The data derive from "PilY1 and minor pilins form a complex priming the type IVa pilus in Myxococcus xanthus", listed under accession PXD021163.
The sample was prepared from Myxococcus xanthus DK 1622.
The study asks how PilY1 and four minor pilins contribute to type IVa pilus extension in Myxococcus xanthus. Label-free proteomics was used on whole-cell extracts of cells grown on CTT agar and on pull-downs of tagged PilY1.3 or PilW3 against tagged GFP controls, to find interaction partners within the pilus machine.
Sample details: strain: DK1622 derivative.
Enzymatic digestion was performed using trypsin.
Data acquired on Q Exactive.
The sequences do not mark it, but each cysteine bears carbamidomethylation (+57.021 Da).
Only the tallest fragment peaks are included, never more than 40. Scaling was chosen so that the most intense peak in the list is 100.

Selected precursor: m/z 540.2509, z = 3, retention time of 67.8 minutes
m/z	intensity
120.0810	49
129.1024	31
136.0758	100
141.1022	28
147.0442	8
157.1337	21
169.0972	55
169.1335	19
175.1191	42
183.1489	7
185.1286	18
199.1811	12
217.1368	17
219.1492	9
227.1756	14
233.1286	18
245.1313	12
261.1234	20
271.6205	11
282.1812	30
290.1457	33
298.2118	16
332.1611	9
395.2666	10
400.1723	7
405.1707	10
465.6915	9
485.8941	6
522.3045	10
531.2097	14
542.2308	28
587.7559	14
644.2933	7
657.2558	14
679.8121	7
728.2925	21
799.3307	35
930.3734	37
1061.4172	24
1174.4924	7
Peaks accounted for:
- y1 +R, 175.1191
- y2 +D, 290.1457
- y3 +D, 405.1707
- y4 +H, 542.2308
- y4^2+, 271.6205
- y5 +D, 657.2558
- y6 +A, 728.2925
- y7 +A, 799.3307
- y7^2+, 400.1723
- y8 +M, 930.3734
- y8^2+, 465.6915
- y9 +M, 1061.4172
- y9^2+, 531.2097
- y10 +L, 1174.4924
- y10^2+, 587.7559
- y11^2+ +L, 644.2933
- y12^2+ +A, 679.8121
- y13^3+ +P, 485.8941
- b2 +YP, 261.1234
- b3 +A, 332.1611
- a2, 233.1286
- int. PA-CO, 141.1022
- int. AL-CO, 157.1337
- int. PA, 169.0972
- int. AL, 185.1286
- int. LL-CO, 199.1811
- int. LM-CO, 217.1368
- int. LL, 227.1756
- int. LM, 245.1313
- int. PAL, 282.1812
- int. ALL, 298.2118
- int. PALL, 395.2666
- Y immonium, 136.0758
Candidate: YPALLMMAADHDDR
Chance of being right: 0.99
Chemical formula: C69H107N19O22S2 | Monoisotopic mass: 1617.7279 Da | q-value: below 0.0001 | Protein: prolyl oligopeptidase (pep, Q1DAS8) | Observed mass: 1617.731 Da